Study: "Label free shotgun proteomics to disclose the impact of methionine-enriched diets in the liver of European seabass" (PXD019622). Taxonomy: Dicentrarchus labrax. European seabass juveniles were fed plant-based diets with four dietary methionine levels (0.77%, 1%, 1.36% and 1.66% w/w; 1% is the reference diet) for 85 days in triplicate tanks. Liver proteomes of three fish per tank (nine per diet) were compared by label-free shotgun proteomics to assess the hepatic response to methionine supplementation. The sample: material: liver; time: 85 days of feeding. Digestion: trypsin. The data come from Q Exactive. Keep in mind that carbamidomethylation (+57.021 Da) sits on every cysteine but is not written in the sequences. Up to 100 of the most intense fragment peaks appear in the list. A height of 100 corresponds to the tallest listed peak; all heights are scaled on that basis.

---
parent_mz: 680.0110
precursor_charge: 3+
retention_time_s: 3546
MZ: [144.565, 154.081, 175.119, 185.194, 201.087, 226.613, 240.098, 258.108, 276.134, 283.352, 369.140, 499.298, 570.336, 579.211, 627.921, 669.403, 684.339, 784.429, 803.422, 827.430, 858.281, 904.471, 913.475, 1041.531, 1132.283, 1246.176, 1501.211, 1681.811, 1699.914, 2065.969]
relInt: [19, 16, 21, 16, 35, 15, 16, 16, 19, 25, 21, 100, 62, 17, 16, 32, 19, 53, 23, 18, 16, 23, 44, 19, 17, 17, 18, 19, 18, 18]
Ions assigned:
y4 499.298
y5 570.336
y7 784.429
y8 913.475
internal-EA 201.087
y6 669.403
y1 175.119
y9 1041.531
internal-QE 258.108
internal-QE-H2O 240.098
Proposed sequence: VQEANAALAEQEDVAPVQR, 90%
Modifications: none
Elemental formula: C85H140N26O32
Share of listed intensity explained: 52%
Bonds covered: 7 of 18
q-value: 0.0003
Taxon: Dicentrarchus labrax
Residues whose order the peaks leave open: V1-E10, P16-Q18